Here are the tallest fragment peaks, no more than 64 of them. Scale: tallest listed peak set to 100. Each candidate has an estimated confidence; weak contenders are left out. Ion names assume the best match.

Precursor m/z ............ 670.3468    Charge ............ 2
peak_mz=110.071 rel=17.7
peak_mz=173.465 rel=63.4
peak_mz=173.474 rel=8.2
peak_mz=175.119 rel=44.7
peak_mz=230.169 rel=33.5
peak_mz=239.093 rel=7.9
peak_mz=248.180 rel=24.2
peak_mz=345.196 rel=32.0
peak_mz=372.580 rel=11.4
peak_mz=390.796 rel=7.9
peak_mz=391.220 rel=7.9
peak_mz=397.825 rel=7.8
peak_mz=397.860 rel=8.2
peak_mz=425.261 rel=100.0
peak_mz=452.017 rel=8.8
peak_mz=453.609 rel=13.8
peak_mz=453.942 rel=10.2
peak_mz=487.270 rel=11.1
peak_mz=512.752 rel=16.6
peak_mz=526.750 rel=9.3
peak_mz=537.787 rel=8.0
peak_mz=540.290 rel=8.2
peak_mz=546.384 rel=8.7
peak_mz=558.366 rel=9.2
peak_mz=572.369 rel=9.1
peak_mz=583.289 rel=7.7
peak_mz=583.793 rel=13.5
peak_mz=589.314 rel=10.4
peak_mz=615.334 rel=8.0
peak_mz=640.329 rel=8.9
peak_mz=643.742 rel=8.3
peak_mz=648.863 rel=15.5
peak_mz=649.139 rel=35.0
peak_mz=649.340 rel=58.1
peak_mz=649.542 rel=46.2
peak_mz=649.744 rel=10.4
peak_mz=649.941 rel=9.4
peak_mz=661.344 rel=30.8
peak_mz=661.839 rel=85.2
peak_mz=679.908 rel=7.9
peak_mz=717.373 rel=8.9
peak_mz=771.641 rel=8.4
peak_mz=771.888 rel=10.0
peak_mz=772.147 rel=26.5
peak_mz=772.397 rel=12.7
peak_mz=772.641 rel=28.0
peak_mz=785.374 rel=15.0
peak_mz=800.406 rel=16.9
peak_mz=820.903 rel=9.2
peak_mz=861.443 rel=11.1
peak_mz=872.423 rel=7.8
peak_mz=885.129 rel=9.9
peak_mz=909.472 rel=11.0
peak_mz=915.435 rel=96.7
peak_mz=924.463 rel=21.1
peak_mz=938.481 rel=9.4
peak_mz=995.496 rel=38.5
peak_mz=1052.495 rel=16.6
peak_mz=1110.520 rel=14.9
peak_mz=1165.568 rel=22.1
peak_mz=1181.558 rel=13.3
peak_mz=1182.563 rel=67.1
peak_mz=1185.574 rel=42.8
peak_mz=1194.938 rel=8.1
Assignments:
y1	175.119
y3	425.261
y4	540.290
y8	924.463
y9	995.496
b1	345.196
b3	487.270
b4	615.334
b6	800.406
b7	915.435
b8	1052.495
b8^2	526.750
b9	1165.568
b9^2	583.289
prec-H2O^2	661.344
prec-NH3^2	661.839
Imm-H	110.071
whole tag	230.169
Candidates: {"[TMT6plex]-DAAQGQDHLR": "high, 99%"}
Intensity explained: 44%; Bonds covered: 8 of 9; Source protein: Peroxidase (CTHT_0054130, G0SBM7); Position in protein: 210-219; Protein's organism: Chaetomium thermophilum; Stretches of unproven order: G5-Q6

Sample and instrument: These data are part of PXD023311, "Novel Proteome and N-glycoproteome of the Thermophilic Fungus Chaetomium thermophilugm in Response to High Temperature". Sampled organism(s): Thermochaetoides thermophila. Digestion enzyme: trypsin. Peptides were fragmented with HCD and the spectra were recorded on Q Exactive Plus.